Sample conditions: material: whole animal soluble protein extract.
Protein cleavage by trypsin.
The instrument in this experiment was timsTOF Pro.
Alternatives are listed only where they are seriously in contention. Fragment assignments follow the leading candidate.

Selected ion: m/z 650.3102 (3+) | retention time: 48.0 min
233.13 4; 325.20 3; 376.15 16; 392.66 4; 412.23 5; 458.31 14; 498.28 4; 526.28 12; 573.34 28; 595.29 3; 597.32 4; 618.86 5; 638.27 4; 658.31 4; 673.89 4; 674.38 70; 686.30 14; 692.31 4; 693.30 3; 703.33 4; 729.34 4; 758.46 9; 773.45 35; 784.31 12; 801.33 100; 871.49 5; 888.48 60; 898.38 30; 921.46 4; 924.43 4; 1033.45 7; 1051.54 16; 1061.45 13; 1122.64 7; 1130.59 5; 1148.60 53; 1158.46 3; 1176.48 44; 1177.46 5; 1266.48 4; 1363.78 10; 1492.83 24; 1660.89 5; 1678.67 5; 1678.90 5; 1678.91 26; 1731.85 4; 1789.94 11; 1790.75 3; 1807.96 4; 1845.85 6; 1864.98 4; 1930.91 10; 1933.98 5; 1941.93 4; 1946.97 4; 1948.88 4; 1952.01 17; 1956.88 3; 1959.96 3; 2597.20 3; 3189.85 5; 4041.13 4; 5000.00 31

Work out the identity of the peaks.
325.20 -> b3 | 376.15 -> DPY internal | 392.66 -> b7-NH3²⁺ | 412.23 -> b4 | 458.31 -> y4 | 498.28 -> a5 | 526.28 -> b5 | 573.34 -> y5 | 638.27 -> b11²⁺ | 658.31 -> a6 | 674.38 -> y6 | 686.30 -> b6 | 773.45 -> y7 | 784.31 -> b7-NH3 | 801.33 -> b7 | 888.48 -> y8 | 898.38 -> b8 | 1033.45 -> a9 | 1051.54 -> y9 | 1061.45 -> b9 | 1130.59 -> y10-H2O | 1148.60 -> y10 | 1158.46 -> b10-H2O | 1176.48 -> b10

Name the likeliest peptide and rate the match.
1. RPASNC(+57.02)DPYDVTDALVR, 0.99